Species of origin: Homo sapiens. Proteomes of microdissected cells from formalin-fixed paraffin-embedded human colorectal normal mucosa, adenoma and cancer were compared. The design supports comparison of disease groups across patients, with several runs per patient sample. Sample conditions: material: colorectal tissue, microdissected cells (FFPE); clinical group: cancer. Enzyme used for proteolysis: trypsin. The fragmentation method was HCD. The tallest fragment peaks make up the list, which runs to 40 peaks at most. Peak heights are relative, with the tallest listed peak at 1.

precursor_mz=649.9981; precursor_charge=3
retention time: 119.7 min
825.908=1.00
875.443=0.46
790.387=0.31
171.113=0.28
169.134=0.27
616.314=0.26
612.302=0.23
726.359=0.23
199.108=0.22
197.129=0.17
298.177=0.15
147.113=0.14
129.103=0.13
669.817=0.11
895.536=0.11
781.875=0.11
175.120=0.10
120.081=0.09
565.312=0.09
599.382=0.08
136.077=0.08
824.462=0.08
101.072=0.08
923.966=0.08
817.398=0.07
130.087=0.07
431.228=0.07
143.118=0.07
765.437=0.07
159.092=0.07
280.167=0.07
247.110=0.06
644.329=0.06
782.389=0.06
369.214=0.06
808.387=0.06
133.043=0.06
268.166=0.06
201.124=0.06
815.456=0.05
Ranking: {"TPVAQLDC[Carbamidomethyl]LNRDNYIR": "99%"}
PTMs: carbamidomethylation on C8
Chemical formula: C82H134N26O27S
Calculated mass: 1946.9632 Da
Precursor error: +4.7 ppm
Matched intensity: 77%
Cleavages seen: 9 of 15
Taxon: Homo sapiens
What each peak is: 825.908 is y13 2+, 875.443 is y14 2+, 790.387 is y12 2+, 171.113 is a2, 169.134 is internal-PV-CO, 616.314 is y15 3+, 612.302 is y9 2+, 726.359 is y11 2+, 199.108 is b2, 197.129 is internal-PV, 298.177 is b3, 669.817 is y10 2+, 781.875 is y12-NH3 2+, 175.120 is y1, 565.312 is y4, 136.077 is immonium Y, 101.072 is immonium Q, 923.966 is y15 2+, 817.398 is y13-NH3 2+, 280.167 is b3-H2O, 369.214 is b4, 133.043 is immonium C(cam), 268.166 is internal-PVA